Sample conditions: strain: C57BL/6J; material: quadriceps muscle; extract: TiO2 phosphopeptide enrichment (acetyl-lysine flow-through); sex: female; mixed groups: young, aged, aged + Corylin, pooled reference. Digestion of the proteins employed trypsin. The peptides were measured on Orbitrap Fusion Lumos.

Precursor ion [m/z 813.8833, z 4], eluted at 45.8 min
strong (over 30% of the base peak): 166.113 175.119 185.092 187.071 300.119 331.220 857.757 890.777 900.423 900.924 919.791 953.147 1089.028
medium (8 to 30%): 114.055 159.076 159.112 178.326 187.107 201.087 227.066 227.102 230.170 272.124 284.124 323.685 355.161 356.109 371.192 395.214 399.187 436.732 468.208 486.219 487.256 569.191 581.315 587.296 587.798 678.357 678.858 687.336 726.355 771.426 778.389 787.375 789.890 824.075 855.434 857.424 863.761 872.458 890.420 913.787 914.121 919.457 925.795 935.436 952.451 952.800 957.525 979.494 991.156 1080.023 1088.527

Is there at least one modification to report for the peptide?
Yes. To be listed: acetylation on the N-terminus and phosphorylation on S13.

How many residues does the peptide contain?
Residue count: 29.

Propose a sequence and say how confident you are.
[Acetyl]-AADVSVTHRPPLS[Phospho]PEAEAEAETPETVDRR
How sure: very high, 99%

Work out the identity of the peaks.
ion	m/z
b3	300.119
y16 2+ isotope	900.924
y2 2+	166.113
y2	331.220
b2	185.092
y16 2+	900.423
y20-H3PO4 2+ isotope	1089.028
internal AD	187.071
y1	175.119
b4	399.187
y7 2+	436.732
internal VS	187.107
b5-H2O	468.208
y8 2+	487.256
y14 2+	787.375
y20-H3PO4 2+	1088.527
y12 2+	687.336
y7-NH3	855.434
a4	371.192
b1	114.055
y5 2+	323.685
y7	872.458
b13-H3PO4 2+ isotope	678.858
b9	979.494
a3	272.124
internal THR	395.214
b5	486.219
internal AD-CO	159.076
b13-H3PO4 2+	678.357
internal PE	227.102
internal EA	201.087
internal VS-CO	159.112

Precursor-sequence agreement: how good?
theoretical_mz=813.8847; error=-1.7 ppm.

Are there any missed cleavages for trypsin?
1: after R28.

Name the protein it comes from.
Ribonucleoprotein PTB-binding 1 (Raver1, Q9CW46), residues 2 to 30.